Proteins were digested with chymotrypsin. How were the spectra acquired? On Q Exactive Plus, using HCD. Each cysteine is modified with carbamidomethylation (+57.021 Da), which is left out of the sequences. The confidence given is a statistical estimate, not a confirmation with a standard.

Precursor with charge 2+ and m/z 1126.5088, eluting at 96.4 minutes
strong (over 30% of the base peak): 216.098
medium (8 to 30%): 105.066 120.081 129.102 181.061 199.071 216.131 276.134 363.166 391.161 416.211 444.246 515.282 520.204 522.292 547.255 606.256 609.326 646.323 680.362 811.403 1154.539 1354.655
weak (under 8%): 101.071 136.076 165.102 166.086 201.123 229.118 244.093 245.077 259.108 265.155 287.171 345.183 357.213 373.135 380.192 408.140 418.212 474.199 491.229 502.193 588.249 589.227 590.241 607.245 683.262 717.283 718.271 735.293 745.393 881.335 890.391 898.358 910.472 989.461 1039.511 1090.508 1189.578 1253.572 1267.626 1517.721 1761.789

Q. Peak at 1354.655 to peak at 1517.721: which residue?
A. Gap: 163.066 | Match: tyrosine (Y) | Residue mass: 163.063

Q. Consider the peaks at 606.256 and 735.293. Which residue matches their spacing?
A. The difference is 129.037, which corresponds to glutamate (E), residue mass 129.043.

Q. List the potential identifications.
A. SQFQDEYSLDEVMASKEVF
Assignment confidence: 0.99

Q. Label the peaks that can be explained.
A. imm Q at 101.071, imm F at 120.081, imm Y at 136.076, y1 at 166.086, b2-NH3 at 199.071, internal SL at 201.123, b2 at 216.098, internal LD at 229.118, internal QD at 244.093, internal DE at 245.077, y2 at 265.155, internal QF at 276.134, internal ASK at 287.171, internal KEV at 357.213, b3 at 363.166, internal QDE at 373.135, internal FQD at 391.161, internal DEY at 408.140, internal MASK at 418.212, internal SKEV at 444.246, b4-NH3 at 474.199, b4 at 491.229, internal FQDE at 520.204, y4 at 522.292, b5-NH3 at 589.227, b5 at 606.256, y5 at 609.326, y6 at 680.362, b6-H2O at 717.283, b6-NH3 at 718.271, b6 at 735.293, y7 at 811.403, b7-NH3 at 881.335, b7 at 898.358, y8 at 910.472, y9 at 1039.511, y10 at 1154.539, y11 at 1267.626, y12 at 1354.655, y13 at 1517.721, y15 at 1761.789

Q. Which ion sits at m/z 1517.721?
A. The peak at m/z 1517.721 is the ion y13, which here means the last 13 residues (YSLDEVMASKEVF), charge 1+.

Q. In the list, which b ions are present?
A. b2, b3, b4, b5, b6 and b7.

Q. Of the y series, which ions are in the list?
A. y1, y2, y4, y5, y6, y7, y8, y9, y10, y11, y12, y13 and y15.

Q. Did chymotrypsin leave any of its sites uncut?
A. Count: 3. Location: after F3, Y7 and L9.